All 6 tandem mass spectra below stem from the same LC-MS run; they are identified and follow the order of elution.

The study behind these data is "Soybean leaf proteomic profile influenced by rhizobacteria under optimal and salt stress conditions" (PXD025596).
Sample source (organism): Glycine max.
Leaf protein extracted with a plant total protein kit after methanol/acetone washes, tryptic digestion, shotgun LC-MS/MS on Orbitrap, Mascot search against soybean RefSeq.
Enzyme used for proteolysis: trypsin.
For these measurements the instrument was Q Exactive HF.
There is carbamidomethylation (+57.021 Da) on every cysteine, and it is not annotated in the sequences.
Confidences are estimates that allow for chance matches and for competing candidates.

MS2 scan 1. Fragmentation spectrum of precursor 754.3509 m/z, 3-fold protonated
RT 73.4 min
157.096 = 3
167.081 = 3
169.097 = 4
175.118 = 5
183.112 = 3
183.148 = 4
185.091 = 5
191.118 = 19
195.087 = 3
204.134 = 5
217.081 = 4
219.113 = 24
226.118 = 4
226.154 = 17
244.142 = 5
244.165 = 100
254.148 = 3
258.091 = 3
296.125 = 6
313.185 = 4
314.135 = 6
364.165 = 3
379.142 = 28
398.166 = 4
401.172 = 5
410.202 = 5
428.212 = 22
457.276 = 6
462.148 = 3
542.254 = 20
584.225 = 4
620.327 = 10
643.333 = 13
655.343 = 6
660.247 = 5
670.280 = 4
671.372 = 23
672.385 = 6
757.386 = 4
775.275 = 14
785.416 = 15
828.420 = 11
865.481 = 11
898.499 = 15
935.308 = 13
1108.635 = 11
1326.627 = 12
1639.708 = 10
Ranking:
1) FACPSESGSDDPIINPSKDPK (90%)
Calculated mass: 2260.0318 Da; Matched intensity: 60%; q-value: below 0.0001; From protein: Alpha/beta hydrolase fold-3 domain-containing protein (LOC100800733, I1JEV6); Protein positions: 298-318
Annotated peaks: {"244.165": "y2", "379.142": "b3", "219.113": "b2", "671.372": "y6", "428.212": "PSKD internal", "191.118": "a2", "226.154": "y2-H2O", "898.499": "y8", "785.416": "y7", "1108.635": "y10", "296.125": "PSE-H2O internal", "314.135": "PSE internal", "185.091": "PS internal", "217.081": "SE internal", "313.185": "PSK internal", "258.091": "CP internal", "157.096": "PS-CO internal", "167.081": "PS-H2O internal"}

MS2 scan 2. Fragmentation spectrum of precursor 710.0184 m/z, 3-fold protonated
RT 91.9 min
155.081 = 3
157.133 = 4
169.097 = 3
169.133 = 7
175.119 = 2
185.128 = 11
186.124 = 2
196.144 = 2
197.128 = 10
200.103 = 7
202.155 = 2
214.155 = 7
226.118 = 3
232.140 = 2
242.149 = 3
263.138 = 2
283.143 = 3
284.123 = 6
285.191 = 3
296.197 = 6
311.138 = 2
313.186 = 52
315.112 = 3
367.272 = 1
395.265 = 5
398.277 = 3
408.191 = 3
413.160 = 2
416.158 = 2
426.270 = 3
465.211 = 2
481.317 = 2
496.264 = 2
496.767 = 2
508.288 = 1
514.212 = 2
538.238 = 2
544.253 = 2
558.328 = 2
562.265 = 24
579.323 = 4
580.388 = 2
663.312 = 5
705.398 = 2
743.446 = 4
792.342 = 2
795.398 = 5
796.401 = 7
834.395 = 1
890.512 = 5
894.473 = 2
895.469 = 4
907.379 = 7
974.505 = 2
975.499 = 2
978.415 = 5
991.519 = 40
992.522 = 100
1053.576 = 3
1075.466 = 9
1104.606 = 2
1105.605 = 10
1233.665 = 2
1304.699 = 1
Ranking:
1) GKPVVVYFYPADETPGCTK (99%)
Calculated mass: 2127.0347 Da; Matched intensity: 18%; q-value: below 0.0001
Annotated peaks: {"562.265": "y5", "1075.466": "y10", "907.379": "y8", "663.312": "y6", "890.512": "b8", "978.415": "y9", "743.446": "b7", "169.097": "b2-NH3", "408.191": "y3", "1053.576": "b9", "538.238": "y10++", "186.124": "b2", "465.211": "y4", "580.388": "b6", "481.317": "b5", "544.253": "y5-H2O"}
Likely interfering peptide: IAQIPVSEAYLGR [z=2] - y1 175.119, b2 185.128, y2 232.140, b3 313.186, b4 426.270, y4 508.288, y5 579.323, y7 795.398, y9 991.519, y10 1104.606

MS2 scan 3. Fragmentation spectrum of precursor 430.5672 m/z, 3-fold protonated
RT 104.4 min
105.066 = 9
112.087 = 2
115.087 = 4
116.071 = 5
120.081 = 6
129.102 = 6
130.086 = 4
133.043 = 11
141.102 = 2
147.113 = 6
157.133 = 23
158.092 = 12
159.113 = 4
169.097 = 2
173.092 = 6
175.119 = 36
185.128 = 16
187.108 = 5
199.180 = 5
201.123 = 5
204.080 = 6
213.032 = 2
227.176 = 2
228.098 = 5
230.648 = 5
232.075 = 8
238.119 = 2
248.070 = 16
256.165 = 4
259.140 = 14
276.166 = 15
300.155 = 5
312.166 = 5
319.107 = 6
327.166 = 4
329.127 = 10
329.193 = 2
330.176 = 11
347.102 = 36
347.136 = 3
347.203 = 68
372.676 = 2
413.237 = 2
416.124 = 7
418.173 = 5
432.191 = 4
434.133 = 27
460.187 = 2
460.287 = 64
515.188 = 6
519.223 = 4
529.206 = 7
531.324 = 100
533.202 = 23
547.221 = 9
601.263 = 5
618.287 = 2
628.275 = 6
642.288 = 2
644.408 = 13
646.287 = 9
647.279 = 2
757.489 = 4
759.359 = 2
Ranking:
1) VSCADILALATR (95%)
2) VSCADIIALATR (5%)
These differ only by I and L, which have the same mass.
Calculated mass: 1288.6809 Da; Matched intensity: 84%; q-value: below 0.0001
Annotated peaks (best match): {"531.324": "y5", "347.203": "y3", "460.287": "y4", "347.102": "CAD internal", "175.119": "y1", "434.133": "SCAD internal", "157.133": "LA-CO internal", "533.202": "b5", "185.128": "LA internal", "248.070": "SC internal", "276.166": "y2", "259.140": "y2-NH3", "644.408": "y6", "158.092": "y1-NH3", "330.176": "y3-NH3", "133.043": "immonium C(cam)", "329.127": "b3-H2O", "646.287": "b6", "232.075": "CA internal", "204.080": "CA-CO internal", "173.092": "AT internal", "319.107": "SCA internal", "515.188": "b5-H2O", "628.275": "b6-H2O", "187.108": "b2", "418.173": "b4", "230.648": "y4++", "199.180": "IL-CO internal", "300.155": "ADI internal", "256.165": "ALA internal", "159.113": "a2", "757.489": "y7", "347.136": "b3", "227.176": "IL internal", "618.287": "a6", "112.087": "immonium R-NH3", "460.187": "CADI internal", "329.193": "y3-H2O", "169.097": "b2-H2O", "413.237": "ADIL internal"}

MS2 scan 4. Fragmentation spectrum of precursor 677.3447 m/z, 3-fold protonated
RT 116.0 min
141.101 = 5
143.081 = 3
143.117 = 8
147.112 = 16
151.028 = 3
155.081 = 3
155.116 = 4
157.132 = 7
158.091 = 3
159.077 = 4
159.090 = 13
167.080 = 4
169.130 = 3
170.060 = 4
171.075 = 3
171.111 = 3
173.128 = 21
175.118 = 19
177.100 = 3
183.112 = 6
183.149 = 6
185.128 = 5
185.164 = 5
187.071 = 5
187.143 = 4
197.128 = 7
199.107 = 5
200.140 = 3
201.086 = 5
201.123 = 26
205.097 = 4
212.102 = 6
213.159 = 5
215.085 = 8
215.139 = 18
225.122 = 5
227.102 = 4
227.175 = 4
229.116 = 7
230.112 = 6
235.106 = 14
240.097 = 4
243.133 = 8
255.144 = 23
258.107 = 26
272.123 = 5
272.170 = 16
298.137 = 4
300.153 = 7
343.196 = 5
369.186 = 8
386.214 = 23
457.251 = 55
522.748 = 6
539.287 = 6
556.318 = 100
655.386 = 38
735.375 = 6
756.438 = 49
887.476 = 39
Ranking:
1) AGELSAAELDSVMTVVANPR (90%)
Calculated mass: 2029.0150 Da; Matched intensity: 78%; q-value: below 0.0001
Annotated peaks: {"556.318": "y5", "457.251": "y4", "756.438": "y7", "887.476": "y8", "655.386": "y6", "258.107": "b3", "201.123": "LS internal", "386.214": "y3", "255.144": "y2-NH3", "173.128": "LS-CO internal", "175.118": "y1", "215.139": "EL-CO internal", "272.170": "y2", "369.186": "y3-NH3", "243.133": "EL internal", "143.117": "VA-CO internal", "300.153": "GEL internal", "229.116": "LD internal", "183.112": "LS-H2O internal", "212.102": "NP internal", "539.287": "y5-NH3", "230.112": "a3", "272.123": "AAE internal", "187.071": "GE internal", "343.196": "LSAA internal", "201.086": "AE internal", "225.122": "EL-H2O internal", "240.097": "b3-H2O", "159.077": "SA internal", "143.081": "AA internal", "158.091": "y1-NH3", "171.111": "VA internal"}

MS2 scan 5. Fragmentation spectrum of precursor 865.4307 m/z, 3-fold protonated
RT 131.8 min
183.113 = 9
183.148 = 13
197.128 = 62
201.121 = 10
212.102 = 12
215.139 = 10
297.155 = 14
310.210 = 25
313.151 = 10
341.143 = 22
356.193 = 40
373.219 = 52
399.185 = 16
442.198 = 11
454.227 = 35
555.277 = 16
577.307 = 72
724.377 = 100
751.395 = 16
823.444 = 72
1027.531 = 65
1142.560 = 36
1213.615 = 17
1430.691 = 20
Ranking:
1) SDVPVITPNELSEADGFVFGFPTR (90%)
Calculated mass: 2593.2700 Da; Matched intensity: 86%; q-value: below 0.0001
Annotated peaks: {"724.377": "y6", "577.307": "y5", "823.444": "y7", "1027.531": "y9", "197.128": "VP internal", "373.219": "y3", "356.193": "y3-NH3", "1142.560": "y10", "454.227": "PNEL internal", "310.210": "PVI internal", "341.143": "PNE internal", "399.185": "b4", "212.102": "PN internal", "313.151": "TPN internal", "201.121": "LS internal", "215.139": "IT internal", "183.113": "LS-H2O internal"}

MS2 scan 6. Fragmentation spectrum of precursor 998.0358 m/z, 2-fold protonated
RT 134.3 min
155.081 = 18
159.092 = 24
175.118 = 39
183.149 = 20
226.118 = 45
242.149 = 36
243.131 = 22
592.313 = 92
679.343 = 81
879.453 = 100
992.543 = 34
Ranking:
1) AGLIESWFVITVSPNYAK (90%)
Calculated mass: 1994.0513 Da; Matched intensity: 72%; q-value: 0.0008
Annotated peaks: {"879.453": "y8", "592.313": "y5", "679.343": "y6", "242.149": "b3", "992.543": "y9", "159.092": "immonium W"}